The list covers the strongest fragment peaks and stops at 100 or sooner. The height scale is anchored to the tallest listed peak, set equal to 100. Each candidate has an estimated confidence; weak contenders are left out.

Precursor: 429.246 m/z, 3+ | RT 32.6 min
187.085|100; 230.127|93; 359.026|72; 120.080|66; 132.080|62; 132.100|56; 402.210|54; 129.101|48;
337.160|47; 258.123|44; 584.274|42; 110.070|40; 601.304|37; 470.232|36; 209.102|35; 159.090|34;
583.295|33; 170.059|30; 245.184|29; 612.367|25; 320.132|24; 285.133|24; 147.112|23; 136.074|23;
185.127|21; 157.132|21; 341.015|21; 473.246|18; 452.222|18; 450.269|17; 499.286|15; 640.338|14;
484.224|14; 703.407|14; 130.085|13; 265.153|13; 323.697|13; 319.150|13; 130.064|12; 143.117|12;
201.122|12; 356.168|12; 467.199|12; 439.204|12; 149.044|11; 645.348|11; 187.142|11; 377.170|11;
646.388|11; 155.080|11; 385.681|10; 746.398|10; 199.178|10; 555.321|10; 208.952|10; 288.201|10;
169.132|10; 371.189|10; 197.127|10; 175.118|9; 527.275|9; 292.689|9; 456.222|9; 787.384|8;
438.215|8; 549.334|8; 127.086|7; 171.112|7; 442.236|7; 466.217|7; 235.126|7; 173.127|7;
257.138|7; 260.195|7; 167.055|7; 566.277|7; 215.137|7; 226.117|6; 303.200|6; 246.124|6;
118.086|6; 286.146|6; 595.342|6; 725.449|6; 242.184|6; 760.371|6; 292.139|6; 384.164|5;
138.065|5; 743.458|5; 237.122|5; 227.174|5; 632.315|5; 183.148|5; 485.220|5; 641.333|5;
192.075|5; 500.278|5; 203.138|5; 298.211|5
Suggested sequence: REPSLGPVFGVK (prob. 0.90)
Chemical formula: C59H96N16O16; Monoisotopic mass: 1284.7190 Da; Matched intensity: 17%; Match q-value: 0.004; Measured neutral mass: 1284.716 Da; Specificity: one end was not made by the enzyme; Order taken from the database: R1-E2, P3-S4, G10-V11
Fragment matches: 147.112 y(1), 303.200 y(3), 450.269 y(4), 549.334 y(5), 646.388 y(6), 323.697 y(6)^2, 703.407 y(7), 286.146 b(2), 470.232 b(4), 640.338 b(6), 129.101 y(1)-18, 130.085 y(1)-17, 452.222 b(4)-18, 442.236 a(4), 120.080 imm F

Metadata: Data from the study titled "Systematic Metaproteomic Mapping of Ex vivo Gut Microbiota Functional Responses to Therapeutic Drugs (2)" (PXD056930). The sample: organism: human gut metagenome; material: feces (ex vivo cultured gut microbiota). Digestion of the proteins employed trypsin. These are HCD spectra acquired on Orbitrap Exploris 480.